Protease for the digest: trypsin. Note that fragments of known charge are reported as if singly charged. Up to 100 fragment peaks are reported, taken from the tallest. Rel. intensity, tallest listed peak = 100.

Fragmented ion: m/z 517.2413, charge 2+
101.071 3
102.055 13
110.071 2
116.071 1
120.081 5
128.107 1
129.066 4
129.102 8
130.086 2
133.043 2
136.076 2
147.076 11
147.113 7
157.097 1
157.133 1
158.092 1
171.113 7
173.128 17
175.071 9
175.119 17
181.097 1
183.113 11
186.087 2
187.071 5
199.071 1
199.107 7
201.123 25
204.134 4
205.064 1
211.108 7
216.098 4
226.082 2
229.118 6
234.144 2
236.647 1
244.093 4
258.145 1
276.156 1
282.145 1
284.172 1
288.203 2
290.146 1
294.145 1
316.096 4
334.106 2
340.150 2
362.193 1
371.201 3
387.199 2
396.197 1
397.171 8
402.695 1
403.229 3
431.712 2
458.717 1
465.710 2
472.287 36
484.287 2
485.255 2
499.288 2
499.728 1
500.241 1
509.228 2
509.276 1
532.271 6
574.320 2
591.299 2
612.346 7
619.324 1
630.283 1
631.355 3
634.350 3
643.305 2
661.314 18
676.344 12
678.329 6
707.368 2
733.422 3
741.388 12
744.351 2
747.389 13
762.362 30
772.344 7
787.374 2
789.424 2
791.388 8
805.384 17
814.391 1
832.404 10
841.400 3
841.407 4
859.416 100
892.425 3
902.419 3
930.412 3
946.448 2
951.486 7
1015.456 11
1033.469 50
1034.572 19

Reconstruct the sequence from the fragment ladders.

Precursor m/z = 517.2413, charge = 2+, neutral mass = 1032.468 Da.

y series read C-terminus first; origin at water plus a proton (19.018):
y1 175.119: +156.101 = R
y2 290.146: +115.027 = D
y3 403.229: +113.083 = L/I
y4 532.271: +129.042 = E
y5 661.314: +129.043 = E
y6 762.362: +101.048 = T
y7 859.416: +97.054 = P
y8 946.448: +87.032 = S
MH+ exceeds the last y ion by 87.03, corresponding to S

SSPTEELDR matches; calculated mass 1032.472 Da. The masses do not tell L from I, so that choice is not read from the ladders.

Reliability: 99%
Fragment matches: 175.119 (y1), 290.146 (y2), 403.229 (y3), 532.271 (y4), 661.314 (y5), 762.362 (y6), 859.416 (y7), 946.448 (y8), 175.071 (b2), 158.092 (y1-17), 643.305 (y5-18), 841.407 (y7-18), 147.076 (a2), 102.055 (E immonium)